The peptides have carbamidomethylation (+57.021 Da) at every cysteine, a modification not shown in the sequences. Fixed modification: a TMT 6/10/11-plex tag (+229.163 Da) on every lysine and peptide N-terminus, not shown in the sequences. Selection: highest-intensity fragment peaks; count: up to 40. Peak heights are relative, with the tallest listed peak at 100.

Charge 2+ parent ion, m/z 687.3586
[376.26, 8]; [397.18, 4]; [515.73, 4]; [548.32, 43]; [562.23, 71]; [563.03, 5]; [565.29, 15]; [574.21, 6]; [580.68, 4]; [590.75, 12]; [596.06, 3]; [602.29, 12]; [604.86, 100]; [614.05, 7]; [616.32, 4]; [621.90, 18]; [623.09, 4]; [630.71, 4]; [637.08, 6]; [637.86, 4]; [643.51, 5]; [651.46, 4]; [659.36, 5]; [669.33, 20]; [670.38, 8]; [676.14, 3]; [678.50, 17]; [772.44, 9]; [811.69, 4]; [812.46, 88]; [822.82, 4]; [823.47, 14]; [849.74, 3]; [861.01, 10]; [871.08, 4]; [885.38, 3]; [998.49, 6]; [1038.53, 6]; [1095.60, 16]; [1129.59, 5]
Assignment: GGEEPLPEGLF
Conf.: medium
Alternative assignments: none close
Measured neutral mass: 1372.703 Da
Fragment annotation:
[376.26, 8] [unassigned]; [397.18, 4] [unassigned]; [515.73, 4] [unassigned]; [548.32, 43] [unassigned]; [562.23, 71] [y5]; [563.03, 5] [y5 iso1]; [565.29, 15] [unassigned]; [574.21, 6] [unassigned]; [580.68, 4] [unassigned]; [590.75, 12] [unassigned]; [596.06, 3] [unassigned]; [602.29, 12] [b4]; [604.86, 100] [unassigned]; [614.05, 7] [unassigned]; [616.32, 4] [unassigned]; [621.90, 18] [unassigned]; [623.09, 4] [unassigned]; [630.71, 4] [unassigned]; [637.08, 6] [unassigned]; [637.86, 4] [unassigned]; [643.51, 5] [unassigned]; [651.46, 4] [unassigned]; [659.36, 5] [unassigned]; [669.33, 20] [unassigned]; [670.38, 8] [unassigned]; [676.14, 3] [unassigned]; [678.50, 17] [precursor-H2O^2]; [772.44, 9] [y7]; [811.69, 4] [unassigned]; [812.46, 88] [b6]; [822.82, 4] [unassigned]; [823.47, 14] [unassigned]; [849.74, 3] [unassigned]; [861.01, 10] [unassigned]; [871.08, 4] [unassigned]; [885.38, 3] [unassigned]; [998.49, 6] [unassigned]; [1038.53, 6] [b8]; [1095.60, 16] [b9]; [1129.59, 5] [unassigned]

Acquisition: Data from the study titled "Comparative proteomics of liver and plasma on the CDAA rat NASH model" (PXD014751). The sample was obtained from Rattus norvegicus. The sample: strain: Han Wistar (RjHan:WI); time: 12 weeks on diet; diet: CDAA and CSAA animals mixed in one TMT plex. The protease used was trypsin. Recorded with CID fragmentation (instrument: Orbitrap Fusion Lumos). Fragment masses are of low resolution, good to about 0.5 m/z.